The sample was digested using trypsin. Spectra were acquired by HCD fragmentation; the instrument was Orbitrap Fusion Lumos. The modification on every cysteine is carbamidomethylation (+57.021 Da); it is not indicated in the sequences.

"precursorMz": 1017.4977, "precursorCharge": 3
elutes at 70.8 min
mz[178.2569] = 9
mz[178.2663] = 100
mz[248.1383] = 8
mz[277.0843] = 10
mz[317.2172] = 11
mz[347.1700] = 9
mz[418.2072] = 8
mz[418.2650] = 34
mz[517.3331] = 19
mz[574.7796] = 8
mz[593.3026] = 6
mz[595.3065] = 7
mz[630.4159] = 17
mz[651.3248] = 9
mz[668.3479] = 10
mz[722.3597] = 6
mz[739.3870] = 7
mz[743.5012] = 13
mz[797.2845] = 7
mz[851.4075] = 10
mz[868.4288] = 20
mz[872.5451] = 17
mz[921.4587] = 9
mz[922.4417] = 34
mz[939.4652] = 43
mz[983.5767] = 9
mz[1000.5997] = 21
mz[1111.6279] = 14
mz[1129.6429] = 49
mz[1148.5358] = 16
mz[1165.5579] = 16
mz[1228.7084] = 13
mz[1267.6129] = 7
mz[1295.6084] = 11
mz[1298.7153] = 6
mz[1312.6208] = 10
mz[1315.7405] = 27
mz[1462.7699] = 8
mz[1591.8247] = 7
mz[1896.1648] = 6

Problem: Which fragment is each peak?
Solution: [(317.2172, "y3 +GIK"), (418.2650, "y4 +T"), (517.3331, "y5 +V"), (630.4159, "y6 +L"), (743.5012, "y7 +I"), (872.5451, "y8 +E"), (1000.5997, "y9 +Q"), (1129.6429, "y10 +E"), (1228.7084, "y11 +V"), (1315.7405, "y12 +S"), (1462.7699, "y13 +M[+15.9949]"), (1591.8247, "y14 +E"), (347.1700, "b3 +QFA"), (418.2072, "b4 +A"), (668.3479, "b6 +IH"), (739.3870, "b7 +A"), (868.4288, "b8 +E"), (939.4652, "b9 +A"), (1165.5579, "b11 +PE"), (1312.6208, "b12 +F"), (983.5767, "y9-NH3"), (1111.6279, "y10-H2O"), (1298.7153, "y12-NH3"), (651.3248, "b6-NH3"), (722.3597, "b7-NH3"), (851.4075, "b8-NH3"), (921.4587, "b9-H2O"), (922.4417, "b9-NH3"), (1148.5358, "b11-NH3"), (1295.6084, "b12-NH3"), (248.1383, "a2"), (277.0843, "int. M[+15.9949]E"), (797.2845, "int. PEFM[+15.9949]EM[+15.9949]")]

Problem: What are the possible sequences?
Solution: {"QFAAIHAEAPEFM[+15.9949]EM[+15.9949]SVEQEILVTGIK": "99%"}

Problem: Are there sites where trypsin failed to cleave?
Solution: Count: 0.